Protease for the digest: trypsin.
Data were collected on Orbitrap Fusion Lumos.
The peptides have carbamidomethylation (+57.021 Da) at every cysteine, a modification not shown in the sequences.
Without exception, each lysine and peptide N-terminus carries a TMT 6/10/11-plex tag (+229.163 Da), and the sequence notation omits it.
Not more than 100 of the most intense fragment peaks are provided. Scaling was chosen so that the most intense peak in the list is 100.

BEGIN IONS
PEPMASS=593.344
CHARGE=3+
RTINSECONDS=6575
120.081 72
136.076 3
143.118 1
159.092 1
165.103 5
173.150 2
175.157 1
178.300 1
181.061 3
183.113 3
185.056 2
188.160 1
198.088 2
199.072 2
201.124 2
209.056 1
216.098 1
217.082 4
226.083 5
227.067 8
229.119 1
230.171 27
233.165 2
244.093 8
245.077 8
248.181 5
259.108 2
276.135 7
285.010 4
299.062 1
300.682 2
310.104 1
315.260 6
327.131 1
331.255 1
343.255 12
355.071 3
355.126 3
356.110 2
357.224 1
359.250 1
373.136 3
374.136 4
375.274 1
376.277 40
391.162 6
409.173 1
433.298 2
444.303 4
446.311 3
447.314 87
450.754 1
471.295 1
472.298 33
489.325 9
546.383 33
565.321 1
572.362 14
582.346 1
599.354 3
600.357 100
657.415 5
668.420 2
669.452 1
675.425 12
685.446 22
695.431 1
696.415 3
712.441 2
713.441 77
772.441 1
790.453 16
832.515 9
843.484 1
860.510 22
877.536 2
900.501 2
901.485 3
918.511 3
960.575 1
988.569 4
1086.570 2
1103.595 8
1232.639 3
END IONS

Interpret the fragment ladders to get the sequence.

The precursor, m/z 593.344 with charge state 3+, has neutral mass 1777.010 Da.

y series from the C-terminal end, starting value H2O + H+ (19.018):
y1 376.277: +357.259 = K(+229.16)
y2 447.314: +71.037 = A
y3 546.383: +99.069 = V
y4 675.425: +129.042 = E
y5 790.453: +115.028 = D
y6 918.511: +128.058 = Q
Subtract the last y ion from the whole peptide (MH+): 859.51 = a gap of unknown composition

b ions, from the N-terminus, starting at a proton (1.007):
b1 343.255: +342.248 = L/I with the terminal +229.16
b2 472.298: +129.043 = E
b3 600.357: +128.059 = Q
b4 713.441: +113.084 = L/I
b5 860.510: +147.069 = F
b6 988.569: +128.059 = Q
b7 1103.595: +115.026 = D
b8 1232.639: +129.044 = E
Final b -> MH+ less water: 527.37 = a gap of unknown composition

matched_peptide = LEQLFQDEVAK; calculated_mass = 1777.003 Da. The steps do not tell L from I, so the letters chosen there are not shown by the ladders.

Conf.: 99%
Annotated peaks:
mz,ion
120.081,imm(F)
201.124,int EV-CO
216.098,int QD-CO
217.082,int DE-CO
227.067,int DE-H2O
229.119,int EV
230.171,whole tag
244.093,int QD
245.077,int DE
276.135,int FQ
315.260,a1
343.255,b1
355.126,int QDE-H2O
359.250,y1-NH3
373.136,int QDE
376.277,y1
391.162,int FQD
444.303,a2
447.314,y2
450.754,y6-H2O++
472.298,b2
546.383,y3
572.362,a3
582.346,b3-H2O
600.357,b3
657.415,y4-H2O
675.425,y4
685.446,a4
695.431,b4-H2O
696.415,b4-NH3
713.441,b4
772.441,y5-H2O
790.453,y5
832.515,a5
843.484,b5-NH3
860.510,b5
900.501,y6-H2O
901.485,y6-NH3
918.511,y6
960.575,a6
988.569,b6
1086.570,b7-NH3
1103.595,b7
1232.639,b8